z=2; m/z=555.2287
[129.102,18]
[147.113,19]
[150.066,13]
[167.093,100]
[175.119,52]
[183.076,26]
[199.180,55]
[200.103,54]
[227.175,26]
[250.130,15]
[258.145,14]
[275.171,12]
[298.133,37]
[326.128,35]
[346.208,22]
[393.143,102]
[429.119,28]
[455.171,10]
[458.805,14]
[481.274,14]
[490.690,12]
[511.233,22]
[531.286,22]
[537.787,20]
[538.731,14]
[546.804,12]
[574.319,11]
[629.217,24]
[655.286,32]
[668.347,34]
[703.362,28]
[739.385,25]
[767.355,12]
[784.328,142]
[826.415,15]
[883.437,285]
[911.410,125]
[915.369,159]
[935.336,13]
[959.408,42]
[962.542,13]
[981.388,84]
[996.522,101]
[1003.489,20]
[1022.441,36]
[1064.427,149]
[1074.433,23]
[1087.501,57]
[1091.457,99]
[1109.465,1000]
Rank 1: (+57.02)-HMEMYADR (confidence 0.45); alternatively H(+57.02)MEMYADR (confidence 0.40)
Species: Homo sapiens
Observed mass: 1108.443 Da
Interpreted peaks (best match):
- y1, 175.119
- y5, 655.286
- y6, 784.328
- y7, 915.369
- b2, 326.128
- b3, 455.171
- b7, 935.336
- a1, 167.093
- a2, 298.133

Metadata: The biological material was derived from Homo sapiens. Experimental condition: strain: Jurkat T cells with Raji B cells; material: cell lysate; extract: Strep-Tactin affinity purification of PD-1 complexes. The proteins had been digested by trypsin. Instrument = Orbitrap Fusion Lumos. Multiply charged fragments may be listed at their singly charged m/z, since the data were charge-deconvoluted.